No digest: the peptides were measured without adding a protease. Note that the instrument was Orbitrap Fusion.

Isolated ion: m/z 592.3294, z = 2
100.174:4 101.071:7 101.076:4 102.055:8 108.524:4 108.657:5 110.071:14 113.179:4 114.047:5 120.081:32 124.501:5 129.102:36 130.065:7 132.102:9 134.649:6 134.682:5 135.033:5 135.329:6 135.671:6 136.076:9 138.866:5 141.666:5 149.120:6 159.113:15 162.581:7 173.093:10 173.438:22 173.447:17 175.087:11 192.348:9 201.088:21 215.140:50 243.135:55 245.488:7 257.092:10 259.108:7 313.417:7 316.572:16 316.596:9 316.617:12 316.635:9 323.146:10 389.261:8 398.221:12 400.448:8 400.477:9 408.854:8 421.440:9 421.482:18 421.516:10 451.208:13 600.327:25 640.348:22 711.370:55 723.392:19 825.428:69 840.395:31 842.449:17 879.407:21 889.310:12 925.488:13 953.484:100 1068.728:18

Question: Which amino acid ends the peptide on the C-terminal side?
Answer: L/I, that is, leucine or isoleucine.

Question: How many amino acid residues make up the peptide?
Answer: A total of 10 residues.

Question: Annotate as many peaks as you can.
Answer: 101.071 -> imm. Q | 102.055 -> imm. E | 110.071 -> imm. H | 120.081 -> imm. F | 132.102 -> y1 | 215.140 -> a2 | 243.135 -> b2 | 323.146 -> int HAN | 398.221 -> int FLH | 451.208 -> int HANQ | 640.348 -> b5 | 825.428 -> b7 | 925.488 -> a8 | 953.484 -> b8

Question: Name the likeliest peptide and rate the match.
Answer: LEFLHANQVI
Estimated confidence: near certain, 99%
Not ruled out: nothing close

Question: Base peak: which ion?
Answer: m/z 953.484 is b8: the first 8 residues (LEFLHANQ), charge 1+.

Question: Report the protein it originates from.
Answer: Serine/threonine-protein kinase PAK 2 (PAK2, Q13177), residues 356 to 365.